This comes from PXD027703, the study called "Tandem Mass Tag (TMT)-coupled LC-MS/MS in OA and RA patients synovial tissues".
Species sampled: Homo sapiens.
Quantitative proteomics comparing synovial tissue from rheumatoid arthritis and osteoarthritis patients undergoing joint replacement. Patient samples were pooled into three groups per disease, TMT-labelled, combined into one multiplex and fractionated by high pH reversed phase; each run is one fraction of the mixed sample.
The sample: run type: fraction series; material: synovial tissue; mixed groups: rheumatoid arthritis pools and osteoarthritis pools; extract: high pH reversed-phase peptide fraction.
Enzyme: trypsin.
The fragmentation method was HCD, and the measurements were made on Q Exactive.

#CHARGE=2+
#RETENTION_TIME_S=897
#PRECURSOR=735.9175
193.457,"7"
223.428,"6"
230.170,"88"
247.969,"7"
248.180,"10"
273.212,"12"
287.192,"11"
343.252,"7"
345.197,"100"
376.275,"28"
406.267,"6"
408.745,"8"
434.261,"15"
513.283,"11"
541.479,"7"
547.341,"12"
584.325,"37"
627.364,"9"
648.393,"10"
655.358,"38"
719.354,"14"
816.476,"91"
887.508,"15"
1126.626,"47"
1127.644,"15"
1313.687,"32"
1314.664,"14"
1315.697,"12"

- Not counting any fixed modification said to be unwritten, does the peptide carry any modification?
  Modified: yes (a TMT 6/10/11-plex tag on the N-terminus and a TMT 6/10/11-plex tag on K11).

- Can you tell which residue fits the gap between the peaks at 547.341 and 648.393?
  The spacing of 101.052 matches threonine (T), whose residue mass is 101.048.

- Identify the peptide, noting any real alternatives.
  [+229.1629]-DPAAAPATGNK[+229.1629]
Match confidence: 99%
Not ruled out: none close

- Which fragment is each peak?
  230.170 tag ion | 345.197 b1+ | 376.275 y1+ | 408.745 y6++ | 513.283 b3+ | 547.341 y3+ | 584.325 b4+ | 627.364 a5+ | 648.393 y4+ | 655.358 b5+ | 816.476 y6+ | 887.508 y7+ | 1126.626 y10+